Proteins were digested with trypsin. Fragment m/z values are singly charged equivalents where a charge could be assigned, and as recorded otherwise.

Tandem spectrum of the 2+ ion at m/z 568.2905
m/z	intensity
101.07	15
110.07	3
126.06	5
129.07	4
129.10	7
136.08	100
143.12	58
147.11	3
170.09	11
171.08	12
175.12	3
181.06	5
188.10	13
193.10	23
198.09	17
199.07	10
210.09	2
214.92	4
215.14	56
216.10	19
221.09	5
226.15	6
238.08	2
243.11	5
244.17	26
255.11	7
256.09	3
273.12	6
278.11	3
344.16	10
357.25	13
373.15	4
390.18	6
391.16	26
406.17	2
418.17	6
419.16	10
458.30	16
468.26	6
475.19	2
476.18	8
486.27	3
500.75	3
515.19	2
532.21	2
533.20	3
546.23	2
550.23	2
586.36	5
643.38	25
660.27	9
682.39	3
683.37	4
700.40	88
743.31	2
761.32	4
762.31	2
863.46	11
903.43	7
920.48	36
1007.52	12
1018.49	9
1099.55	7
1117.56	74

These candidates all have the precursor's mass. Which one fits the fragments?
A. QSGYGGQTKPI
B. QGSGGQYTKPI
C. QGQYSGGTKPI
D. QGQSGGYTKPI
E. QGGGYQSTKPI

A; QSGYGGQTKPI. b and y ions matched to peaks: 11 for A, 5 for B, 3 for C, 3 for D and 4 for E.

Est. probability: 99%
Peaks accounted for: 136.08 [imm(Y)], 700.40 [y(7)+], 920.48 [y(9)+], 643.38 [y(6)+], 193.10 [int GY-CO], 216.10 [b(2)+], 198.09 [b(2)-H2O+], 458.30 [y(4)+], 101.07 [a(1)+], 188.10 [a(2)+], 357.25 [y(3)+], 1007.52 [y(10)+], 863.46 [y(8)+], 344.16 [int GGQT], 419.16 [b(4)-NH3+], 199.07 [b(2)-NH3+], 660.27 [b(7)-H2O+], 476.18 [b(5)-NH3+], 255.11 [b(3)-H2O+], 273.12 [b(3)+], 226.15 [int KP], 418.17 [b(4)-H2O+], 243.11 [int GGQ], 586.36 [y(5)+], 221.09 [int GY], 761.32 [b(8)-H2O+], 683.37 [y(7)-NH3+], 256.09 [b(3)-NH3+], 278.11 [int GYG], 533.20 [b(6)-NH3+], 682.39 [y(7)-H2O+], 406.17 [int YGGQ], 762.31 [b(8)-NH3+], 532.21 [b(6)-H2O+], 550.23 [b(6)+], 475.19 [b(5)-H2O+]